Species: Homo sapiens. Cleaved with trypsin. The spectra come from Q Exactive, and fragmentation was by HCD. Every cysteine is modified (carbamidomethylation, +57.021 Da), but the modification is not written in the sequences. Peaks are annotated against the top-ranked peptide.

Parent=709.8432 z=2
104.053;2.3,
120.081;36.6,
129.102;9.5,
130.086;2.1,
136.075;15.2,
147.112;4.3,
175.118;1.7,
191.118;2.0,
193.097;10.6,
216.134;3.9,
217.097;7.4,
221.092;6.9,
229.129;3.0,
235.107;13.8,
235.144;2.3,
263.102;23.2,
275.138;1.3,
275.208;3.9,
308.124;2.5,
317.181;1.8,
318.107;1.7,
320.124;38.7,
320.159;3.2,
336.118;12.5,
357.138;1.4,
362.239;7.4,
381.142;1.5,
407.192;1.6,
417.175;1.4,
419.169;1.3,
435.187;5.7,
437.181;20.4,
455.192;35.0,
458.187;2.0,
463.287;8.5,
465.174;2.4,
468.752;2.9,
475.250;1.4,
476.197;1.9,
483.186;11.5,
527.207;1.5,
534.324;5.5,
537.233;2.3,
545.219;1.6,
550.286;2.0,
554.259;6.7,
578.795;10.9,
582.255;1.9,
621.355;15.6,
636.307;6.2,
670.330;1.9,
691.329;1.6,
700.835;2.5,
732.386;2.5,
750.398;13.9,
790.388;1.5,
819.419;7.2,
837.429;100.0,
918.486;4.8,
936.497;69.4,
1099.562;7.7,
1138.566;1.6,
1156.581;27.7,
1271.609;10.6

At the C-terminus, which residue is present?
Lysine, written K.

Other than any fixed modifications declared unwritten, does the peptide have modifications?
No, none to report.

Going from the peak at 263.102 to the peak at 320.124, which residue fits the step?
Peak-to-peak difference 57.022; matches glycine (G), residue mass 57.021.

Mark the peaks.
147.112 [y1]; 275.208 [y2]; 362.239 [y3]; 463.287 [y4]; 534.324 [y5]; 621.355 [y6]; 750.398 [y7]; 837.429 [y8]; 936.497 [y9]; 468.752 [y9^2]; 1099.562 [y10]; 550.286 [y10^2]; 1156.581 [y11]; 578.795 [y11^2]; 1271.609 [y12]; 636.307 [y12^2]; 263.102 [b2]; 320.124 [b3]; 483.186 [b4]; 582.255 [b5]; 129.102 [y1-18]; 130.086 [y1-17]; 732.386 [y7-18]; 819.419 [y8-18]; 918.486 [y9-18]; 1138.566 [y11-18]; 465.174 [b4-18]; 235.107 [a2]; 455.192 [a4]; 554.259 [a5]; 700.835 [parent-18^2]; 193.097 [int(GY-28)]; 216.134 [int(SK)]; 221.092 [int(GY)]; 317.181 [int(TSK)]; 320.159 [int(GYV)]; 336.118 [int(DGY)]; 407.192 [int(GYVS)]; 435.187 [int(DGYV)]; 120.081 [imm. F]; 136.075 [imm. Y]

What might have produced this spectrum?
FDGYVSESATSKK (confident)

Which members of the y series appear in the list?
y1, y2, y3, y4, y5, y6, y7, y8, y9, y10, y11 and y12.